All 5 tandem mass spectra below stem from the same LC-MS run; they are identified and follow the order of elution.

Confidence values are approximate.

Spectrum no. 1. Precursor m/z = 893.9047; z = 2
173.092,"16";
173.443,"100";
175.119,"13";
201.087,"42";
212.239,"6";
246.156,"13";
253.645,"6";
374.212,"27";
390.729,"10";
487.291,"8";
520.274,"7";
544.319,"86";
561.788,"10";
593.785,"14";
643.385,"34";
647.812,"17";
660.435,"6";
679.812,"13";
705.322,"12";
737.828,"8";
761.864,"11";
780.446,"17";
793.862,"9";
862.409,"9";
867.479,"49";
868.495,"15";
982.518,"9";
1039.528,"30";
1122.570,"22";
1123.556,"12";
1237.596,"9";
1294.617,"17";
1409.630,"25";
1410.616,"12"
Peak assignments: {"a2+": 173.092, "y1+": 175.119, "b2+": 201.087, "y2+": 246.156, "y3+": 374.212, "y10++": 520.274, "y5+": 544.319, "y11-CH4SO++": 561.788, "y11++": 593.785, "y6+": 643.385, "y13-CH4SO++": 647.812, "y13++": 679.812, "y15-CH4SO++": 761.864, "y7+": 780.446, "y15++": 793.862, "y8+": 867.479, "y9+": 982.518, "y10+": 1039.528, "y11-CH4SO+": 1122.570, "y12-CH4SO+": 1237.596, "y13-CH4SO+": 1294.617, "y14-CH4SO+": 1409.630}
Candidates, best first: {"AEIDGDM[Oxidation]GDSHVGLQAR": "99%"}
Modifications: oxidation on M7 | Protein match: Protein RecA (recA, Q18BJ4) | Organism: Clostridioides difficile | Residues whose order the peaks leave open: A1-E2, I3-D4, G5-D6, G13-L14

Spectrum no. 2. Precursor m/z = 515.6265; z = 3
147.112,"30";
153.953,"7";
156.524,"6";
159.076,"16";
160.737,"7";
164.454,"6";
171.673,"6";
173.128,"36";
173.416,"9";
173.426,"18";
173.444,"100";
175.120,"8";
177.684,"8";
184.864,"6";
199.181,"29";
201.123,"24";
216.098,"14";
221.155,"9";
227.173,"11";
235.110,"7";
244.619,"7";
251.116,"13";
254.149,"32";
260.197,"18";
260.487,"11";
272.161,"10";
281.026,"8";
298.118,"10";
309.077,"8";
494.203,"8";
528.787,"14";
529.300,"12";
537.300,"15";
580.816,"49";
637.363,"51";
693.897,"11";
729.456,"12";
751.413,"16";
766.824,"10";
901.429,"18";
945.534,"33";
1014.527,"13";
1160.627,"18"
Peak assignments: {"y1+": 147.112, "b2+": 159.076, "internal SL-CO": 173.128, "internal LL-CO": 199.181, "internal SL": 201.123, "internal SQ": 216.098, "internal LL": 227.173, "b3-H2O+": 254.149, "y2+": 260.197, "b3+": 272.161, "y9-NH3++": 528.787, "y9++": 537.300, "y10++": 580.816, "y11++": 637.363, "y12++": 693.897, "y6+": 729.456, "y8+": 945.534, "y10+": 1160.627}
Candidates, best first: {"ASLLSQSEKNNLIK": "99%"}
Modifications: none | Protein match: Beta sliding clamp (dnaN, Q18C88) | Organism: Clostridioides difficile | Residues whose order the peaks leave open: A1-S2, S7-E8, K9-L12

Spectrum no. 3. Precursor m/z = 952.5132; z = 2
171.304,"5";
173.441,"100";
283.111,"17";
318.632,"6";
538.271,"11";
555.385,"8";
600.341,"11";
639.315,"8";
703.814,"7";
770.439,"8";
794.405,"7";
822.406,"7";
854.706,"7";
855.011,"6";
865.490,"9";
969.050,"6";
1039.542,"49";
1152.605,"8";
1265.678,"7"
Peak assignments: {"a2+": 283.111, "b4+": 538.271, "y6+": 600.341, "b5+": 639.315, "y8+": 770.439, "b15++": 794.405, "b7+": 865.490, "y11+": 1039.542, "y12+": 1152.605}
Candidates, best first: {"M[Oxidation]YKVTLIPGDGIGPEVAK": "90%"}
Modifications: oxidation on M1 | Protein match: Isocitrate dehydrogenase NAD-dependent (icd, Q18A33) | Organism: Clostridioides difficile | Residues whose order the peaks leave open: M1-V4, P8-D10, G11-I12, G13-E15, V16-K18

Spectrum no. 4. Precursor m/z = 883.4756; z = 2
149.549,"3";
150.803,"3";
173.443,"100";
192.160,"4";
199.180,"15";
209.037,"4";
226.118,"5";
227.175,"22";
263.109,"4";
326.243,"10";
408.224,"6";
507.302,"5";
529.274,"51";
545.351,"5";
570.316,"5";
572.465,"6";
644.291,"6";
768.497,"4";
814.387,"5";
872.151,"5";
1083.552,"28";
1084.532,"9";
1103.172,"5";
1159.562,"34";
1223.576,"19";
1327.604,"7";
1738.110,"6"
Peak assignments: {"a2+": 199.180, "b2+": 227.175, "b3+": 326.243, "y4+": 529.274, "y5+": 644.291, "y10+": 1083.552, "y12+": 1327.604}
Candidates, best first: {"IIVLDEPTAGLDPQER": "90%"}
Modifications: none | Protein match: ABC-type transport system, multidrug-family ATP-binding protein (CD630_16690, Q186M6) | Organism: Clostridioides difficile | Residues whose order the peaks leave open: D5-E6, P7-L11, P13-R16

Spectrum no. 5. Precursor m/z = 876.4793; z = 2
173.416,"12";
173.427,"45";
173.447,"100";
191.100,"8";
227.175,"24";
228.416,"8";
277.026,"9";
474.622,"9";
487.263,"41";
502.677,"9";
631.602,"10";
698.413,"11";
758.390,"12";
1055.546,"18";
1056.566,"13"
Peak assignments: {"b2+": 227.175, "y4+": 487.263, "y7+": 758.390, "y10+": 1055.546}
Candidates, best first: {"ILILDEPTVGVDPQSR": "90%"}
Modifications: none | Protein match: ABC-type transport system, multidrug-family ATP-binding protein (CD630_12680, Q18BD2) | Organism: Clostridioides difficile | Residues whose order the peaks leave open: I3-E6, P7-V9, G10-D12, P13-R16

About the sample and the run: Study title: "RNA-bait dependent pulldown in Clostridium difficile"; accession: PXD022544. Species of origin: Clostridioides difficile 630. Sample conditions: strain: 630; material: cell lysate; extract: RNA-bait pull-down eluate (streptavidin beads). The proteins underwent trypsin digestion. Recorded with HCD fragmentation (instrument: Orbitrap Fusion).